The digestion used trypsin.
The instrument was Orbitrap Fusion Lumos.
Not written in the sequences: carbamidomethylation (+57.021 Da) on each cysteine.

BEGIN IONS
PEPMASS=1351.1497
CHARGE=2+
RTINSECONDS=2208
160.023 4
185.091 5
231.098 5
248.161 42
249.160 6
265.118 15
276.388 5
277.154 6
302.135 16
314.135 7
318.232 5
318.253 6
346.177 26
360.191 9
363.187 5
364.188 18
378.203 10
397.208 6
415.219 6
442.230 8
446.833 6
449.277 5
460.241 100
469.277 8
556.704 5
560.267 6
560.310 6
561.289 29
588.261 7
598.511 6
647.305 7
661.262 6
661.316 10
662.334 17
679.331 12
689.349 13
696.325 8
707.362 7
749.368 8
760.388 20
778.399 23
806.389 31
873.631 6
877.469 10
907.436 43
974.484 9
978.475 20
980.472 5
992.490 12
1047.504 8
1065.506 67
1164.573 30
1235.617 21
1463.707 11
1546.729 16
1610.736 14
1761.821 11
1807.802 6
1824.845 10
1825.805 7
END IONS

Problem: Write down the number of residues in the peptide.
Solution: Peptide length = 26 residues.

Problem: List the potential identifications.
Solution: VTYLTEAVDVM(+15.99)NNAVSATGSTTPDTK
Conf.: 0.99

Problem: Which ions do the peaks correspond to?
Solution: {"y4": 460.241, "y11": 1065.506, "y9": 907.436, "y2": 248.161, "y8": 806.389, "y12": 1164.573, "y5": 561.289, "b3-H2O": 346.177, "b7": 778.399, "y13": 1235.617, "b7-H2O": 760.388, "y10": 978.475, "b3": 364.188, "y6": 662.334, "y16-CH4SO": 1546.729, "internal TEA": 302.135, "internal TY": 265.118, "y16": 1610.736, "b6-H2O": 689.349, "b9": 992.490, "y15": 1463.707, "internal TYL": 378.203, "y18": 1824.845, "b8": 877.469, "b9-H2O": 974.484, "internal TYL-H2O": 360.191, "y4-H2O": 442.230, "y7": 749.368, "y11-H2O": 1047.504, "internal TPD": 314.135, "b6": 707.362, "internal YL": 277.154, "y18-NH3": 1807.802, "b5-H2O": 560.310, "internal LTEA": 415.219, "internal YL-CO": 249.160, "internal TE": 231.098, "y3": 363.187}

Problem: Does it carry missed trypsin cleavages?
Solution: It has none.

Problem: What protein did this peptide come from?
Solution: Uncharacterized protein (Fjoh_2068, A5FI74), residues 541 to 566.

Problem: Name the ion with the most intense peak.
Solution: That peak, m/z 460.241, is y4: the last 4 residues (PDTK), charge 1+.